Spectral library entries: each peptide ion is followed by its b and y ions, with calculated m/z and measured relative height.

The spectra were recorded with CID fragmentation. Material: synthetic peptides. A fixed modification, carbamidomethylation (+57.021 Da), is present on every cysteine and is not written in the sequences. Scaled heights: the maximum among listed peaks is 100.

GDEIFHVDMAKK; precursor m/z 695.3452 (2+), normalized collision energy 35
[275.208, 5%] = y2+, [302.098, 14%] = b3+, [346.245, 8%] = y3+, [415.182, 8%] = b4+, [457.206, 4%] = b8++, [477.285, 29%] = y4+, [488.258, 14%] = y8++, [522.726, 1%] = b9++,
[544.800, 23%] = y9++, [562.251, 15%] = b5+, [592.312, 34%] = y5+, [609.321, 100%] = y10++, [622.292, 11%] = b11++, [666.834, 27%] = y11++, [699.310, 3%] = b6+, [798.378, 31%] = b7+,
[828.440, 83%] = y7+, [913.405, 43%] = b8+, [975.508, 61%] = y8+, [1044.446, 13%] = b9+, [1088.592, 4%] = y9+, [1115.483, 38%] = b10+, [1217.635, 1%] = y10+, [1243.578, 26%] = b11+

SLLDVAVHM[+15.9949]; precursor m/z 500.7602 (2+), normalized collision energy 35
[166.053, 5%] = y1+, [201.123, 44%] = b2+, [237.112, 1%] = y4++, [303.112, 44%] = y2+, [314.207, 20%] = b3+, [400.702, 35%] = y7++, [402.181, 33%] = y3+, [429.234, 21%] = b4+,
[457.244, 2%] = y8++, [473.218, 69%] = y4+, [528.303, 30%] = b5+, [572.286, 29%] = y5+, [599.340, 20%] = b6+, [687.313, 70%] = y6+, [698.408, 30%] = b7+, [800.397, 100%] = y7+,
[835.467, 12%] = b8+

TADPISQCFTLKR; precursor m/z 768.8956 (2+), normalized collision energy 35
[416.298, 1%] = y3+, [498.256, 2%] = b5+, [517.346, 2%] = y4+, [520.271, 6%] = y8++, [585.288, 1%] = b6+, [625.340, 100%] = y10++, [664.414, 3%] = y5+, [682.853, 19%] = y11++,
[713.346, 2%] = b7+, [718.372, 2%] = y12++, [824.445, 5%] = y6+, [952.503, 4%] = y7+, [1039.535, 14%] = y8+, [1152.619, 1%] = y9+, [1249.672, 3%] = y10+

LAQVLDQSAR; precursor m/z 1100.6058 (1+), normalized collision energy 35
[313.187, 3%] = b3+, [412.255, 8%] = b4+, [461.247, 100%] = y4+, [576.274, 6%] = y5+, [640.366, 6%] = b6+, [768.425, 6%] = b7+, [788.426, 6%] = y7+, [855.457, 6%] = b8+,
[916.485, 8%] = y8+, [926.494, 3%] = b9+, [987.522, 6%] = y9+

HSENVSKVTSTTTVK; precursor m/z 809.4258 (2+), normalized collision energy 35
[347.229, 8%] = y3+, [448.277, 4%] = y4+, [468.184, 12%] = b4+, [549.324, 16%] = y5+, [567.252, 48%] = b5+, [575.838, 8%] = y11++, [632.859, 8%] = y12++, [636.356, 32%] = y6+,
[654.284, 16%] = b6+, [686.839, 12%] = b13++, [697.380, 28%] = y13++, [736.373, 24%] = b14++, [737.404, 60%] = y7+, [740.896, 96%] = y14++, [782.379, 88%] = b7+, [836.472, 44%] = y8+,
[881.448, 20%] = b8+, [964.567, 28%] = y9+, [982.495, 20%] = b9+, [1051.599, 100%] = y10+, [1069.527, 8%] = b10+, [1150.668, 24%] = y11+, [1264.711, 32%] = y12+, [1271.623, 12%] = b12+,
[1393.753, 32%] = y13+, [1471.739, 12%] = b14+, [1480.785, 12%] = y14+

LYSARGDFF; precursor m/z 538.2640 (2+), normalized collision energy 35
[166.086, 5%] = y1+, [277.155, 19%] = b2+, [313.155, 8%] = y2+, [364.187, 3%] = b3+, [400.190, 2%] = y7++, [455.725, 11%] = b8++, [481.722, 6%] = y8++, [485.203, 3%] = y4+,
[591.325, 5%] = b5+, [641.304, 4%] = y5+, [648.346, 1%] = b6+, [712.341, 7%] = y6+, [763.373, 13%] = b7+, [799.373, 100%] = y7+, [910.442, 26%] = b8+, [962.437, 6%] = y8+

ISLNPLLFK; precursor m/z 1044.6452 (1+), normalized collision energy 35
[407.265, 7%] = y3+, [428.250, 4%] = b4+, [520.349, 1%] = y4+, [525.303, 6%] = b5+, [617.402, 100%] = y5+, [638.387, 27%] = b6+, [731.445, 20%] = y6+, [751.471, 28%] = b7+,
[844.529, 12%] = y7+, [898.540, 37%] = b8+, [931.561, 7%] = y8+

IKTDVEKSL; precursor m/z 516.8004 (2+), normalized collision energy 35
[219.134, 13%] = y2+, [242.186, 30%] = b2+, [343.234, 6%] = b3+, [347.229, 11%] = y3+, [407.737, 5%] = b7++, [451.253, 31%] = b8++, [458.261, 15%] = b4+, [460.258, 39%] = y8++,
[476.271, 10%] = y4+, [557.329, 8%] = b5+, [575.340, 13%] = y5+, [686.372, 11%] = b6+, [690.367, 12%] = y6+, [791.415, 100%] = y7+, [814.467, 25%] = b7+, [901.499, 3%] = b8+,
[919.509, 4%] = y8+

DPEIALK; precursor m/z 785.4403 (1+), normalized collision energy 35
[331.234, 3%] = y3+, [342.130, 3%] = b3+, [444.318, 6%] = y4+, [455.214, 3%] = b4+, [526.251, 15%] = b5+, [573.361, 3%] = y5+, [639.335, 15%] = b6+, [670.413, 100%] = y6+

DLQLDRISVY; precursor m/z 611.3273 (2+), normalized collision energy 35
[182.081, 22%] = y1+, [229.118, 6%] = b2+, [281.150, 30%] = y2+, [357.177, 16%] = b3+, [368.182, 13%] = y3+, [427.740, 4%] = b7++, [470.261, 12%] = b4+, [471.256, 12%] = b8++,
[481.266, 15%] = y4+, [497.272, 28%] = y8++, [520.790, 78%] = b9++, [553.814, 3%] = y9++, [585.288, 6%] = b5+, [637.367, 7%] = y5+, [741.389, 21%] = b6+, [752.394, 24%] = y6+,
[854.473, 46%] = b7+, [865.478, 28%] = y7+, [941.505, 60%] = b8+, [993.536, 7%] = y8+, [1040.573, 100%] = b9+